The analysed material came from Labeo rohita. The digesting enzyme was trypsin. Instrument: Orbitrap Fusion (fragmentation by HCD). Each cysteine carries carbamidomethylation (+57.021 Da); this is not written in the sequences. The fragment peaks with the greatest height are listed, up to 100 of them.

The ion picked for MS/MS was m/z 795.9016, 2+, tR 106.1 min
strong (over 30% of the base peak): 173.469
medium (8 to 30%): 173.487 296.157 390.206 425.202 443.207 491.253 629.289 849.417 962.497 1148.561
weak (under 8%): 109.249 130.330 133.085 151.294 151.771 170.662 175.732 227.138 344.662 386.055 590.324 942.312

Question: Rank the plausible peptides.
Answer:
1) [Acetyl]-ALSEWICVVTGASR, probability 0.99

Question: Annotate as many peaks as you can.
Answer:
227.138  b2
296.157  b3-H2O
390.206  y4
425.202  b4-H2O
443.207  b4
491.253  y5
590.324  y6
629.289  b5
849.417  y8
962.497  y9
1148.561  y10

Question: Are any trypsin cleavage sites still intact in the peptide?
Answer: None present.

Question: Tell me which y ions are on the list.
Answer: y4, y5, y6, y8, y9 and y10.

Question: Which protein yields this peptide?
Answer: Dehydrogenase reductase SDR family member 1 (ROHU_013462, A0A498NGK5), residues 2 to 15 (shared; other genes: 1).

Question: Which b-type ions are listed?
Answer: b2, b4 and b5.